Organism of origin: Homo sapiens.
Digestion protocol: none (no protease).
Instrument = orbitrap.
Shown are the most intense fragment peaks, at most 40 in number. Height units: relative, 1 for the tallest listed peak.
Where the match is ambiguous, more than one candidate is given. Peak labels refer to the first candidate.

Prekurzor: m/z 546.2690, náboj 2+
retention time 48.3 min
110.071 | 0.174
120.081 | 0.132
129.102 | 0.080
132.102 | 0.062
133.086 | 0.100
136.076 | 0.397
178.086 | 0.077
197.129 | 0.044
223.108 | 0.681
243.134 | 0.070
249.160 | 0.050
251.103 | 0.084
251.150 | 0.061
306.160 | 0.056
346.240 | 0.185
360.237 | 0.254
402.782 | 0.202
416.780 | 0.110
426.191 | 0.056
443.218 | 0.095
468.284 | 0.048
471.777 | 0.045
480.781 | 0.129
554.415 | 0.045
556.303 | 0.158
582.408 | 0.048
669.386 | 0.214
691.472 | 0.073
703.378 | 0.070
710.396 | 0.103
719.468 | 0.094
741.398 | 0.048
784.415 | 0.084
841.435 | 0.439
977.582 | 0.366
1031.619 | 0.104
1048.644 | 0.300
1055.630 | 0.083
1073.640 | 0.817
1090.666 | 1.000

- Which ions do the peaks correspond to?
  110.071 is immonium H; 136.076 is immonium Y; 223.108 is a(2); 251.103 is b(2); 306.160 is y(2); 426.191 is y(3)-NH3; 443.218 is y(3); 556.303 is y(4); 669.386 is y(5); 784.415 is y(6); 841.435 is y(7)

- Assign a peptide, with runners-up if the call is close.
  * SYGDILHRM: high

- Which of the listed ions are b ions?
  b2.

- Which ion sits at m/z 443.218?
  The signal at m/z 443.218 is annotated y(3): the last 3 residues (HRM), charge 1+.

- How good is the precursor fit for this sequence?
  From the calculated m/z, 546.2688, an error of +0.4 ppm follows.